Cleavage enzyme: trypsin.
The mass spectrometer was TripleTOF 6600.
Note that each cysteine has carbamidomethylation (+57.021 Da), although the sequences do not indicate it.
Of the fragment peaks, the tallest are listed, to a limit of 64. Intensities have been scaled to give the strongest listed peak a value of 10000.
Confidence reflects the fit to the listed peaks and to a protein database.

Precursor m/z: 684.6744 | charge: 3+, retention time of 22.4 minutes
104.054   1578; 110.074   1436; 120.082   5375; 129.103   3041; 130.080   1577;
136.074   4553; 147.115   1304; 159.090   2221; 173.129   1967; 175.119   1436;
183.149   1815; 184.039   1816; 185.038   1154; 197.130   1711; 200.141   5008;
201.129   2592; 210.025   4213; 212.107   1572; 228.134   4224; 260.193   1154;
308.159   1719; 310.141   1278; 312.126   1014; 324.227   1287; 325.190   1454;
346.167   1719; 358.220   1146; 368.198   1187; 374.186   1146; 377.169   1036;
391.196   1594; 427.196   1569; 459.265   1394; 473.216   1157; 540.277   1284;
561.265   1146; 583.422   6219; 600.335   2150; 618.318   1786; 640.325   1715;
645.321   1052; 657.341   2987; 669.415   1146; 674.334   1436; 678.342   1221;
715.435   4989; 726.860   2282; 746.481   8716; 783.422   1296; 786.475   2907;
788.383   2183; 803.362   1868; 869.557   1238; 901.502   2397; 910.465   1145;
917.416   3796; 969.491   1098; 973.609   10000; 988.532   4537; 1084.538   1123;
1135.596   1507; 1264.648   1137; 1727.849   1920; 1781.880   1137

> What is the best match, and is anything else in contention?
NPLFQGMEFSDAPETLKK (confident)

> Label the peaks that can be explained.
- y1, 147.115
- y6, 715.435
- y6^2, 358.220
- y7, 786.475
- y8, 901.502
- y9, 988.532
- y10, 1135.596
- y11, 1264.648
- y13^2, 726.860
- y15, 1727.849
- y17^2, 969.491
- b2, 212.107
- b3, 325.190
- b6, 657.341
- b7, 788.383
- b8, 917.416
- y1-18, 129.103
- b3-17, 308.159
- internal PLFQGM, 674.334
- immonium M, 104.054
- immonium F, 120.082

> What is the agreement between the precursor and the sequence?
Using the theoretical m/z of 684.6751, one obtains an error of -1.0 ppm.